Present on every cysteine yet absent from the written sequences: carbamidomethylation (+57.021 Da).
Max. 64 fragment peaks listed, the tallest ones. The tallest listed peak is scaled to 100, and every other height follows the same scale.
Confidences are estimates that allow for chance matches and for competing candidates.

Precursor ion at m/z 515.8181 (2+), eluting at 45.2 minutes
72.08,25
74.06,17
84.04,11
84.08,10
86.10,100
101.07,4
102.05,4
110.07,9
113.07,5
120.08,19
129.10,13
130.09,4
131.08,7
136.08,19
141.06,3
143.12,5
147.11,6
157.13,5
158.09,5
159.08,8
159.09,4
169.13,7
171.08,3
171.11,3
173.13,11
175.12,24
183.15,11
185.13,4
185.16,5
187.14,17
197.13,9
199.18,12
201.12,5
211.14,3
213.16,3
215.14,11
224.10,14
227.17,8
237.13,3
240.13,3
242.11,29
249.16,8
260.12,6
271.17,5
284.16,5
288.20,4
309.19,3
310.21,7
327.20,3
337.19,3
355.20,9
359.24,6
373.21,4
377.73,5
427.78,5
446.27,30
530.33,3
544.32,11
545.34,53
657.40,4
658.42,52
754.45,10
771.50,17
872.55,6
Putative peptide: ASTLLVSALR
Confidence: very high, 99%
Mods: none
Share of listed intensity explained: 67%
Cleavages seen: 8 of 9
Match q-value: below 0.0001
From protein: pyruvate carboxylase (PYC2, B7GA98)
Protein positions: 838-847
Organism: Phaeodactylum tricornutum
Identified fragments: 72.08 = imm. V, 74.06 = imm. T, 86.10 = imm. L/I, 131.08 = a2, 141.06 = b2-H2O, 157.13 = internal AL-CO, 158.09 = y1-NH3, 159.08 = b2, 175.12 = y1, 185.13 = internal AL, 185.16 = internal LV-CO, 187.14 = internal TL-CO, 197.13 = internal TL-H2O, 199.18 = internal LL-CO, 213.16 = internal LV, 215.14 = internal TL, 227.17 = internal LL, 242.11 = b3-H2O, 260.12 = b3, 271.17 = y2-NH3, 288.20 = y2, 355.20 = b4-H2O, 359.24 = y3, 373.21 = b4, 427.78 = y8-H2O^2, 446.27 = y4, 545.34 = y5, 658.42 = y6, 771.50 = y7, 872.55 = y8

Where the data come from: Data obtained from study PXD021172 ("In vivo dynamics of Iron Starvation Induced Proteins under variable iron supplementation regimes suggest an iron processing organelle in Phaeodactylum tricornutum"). Derived from Phaeodactylum tricornutum. Recorded for this sample: material: cells. The peptides come from proteins digested with trypsin. The mass spectrometer used for acquisition was Q Exactive Plus.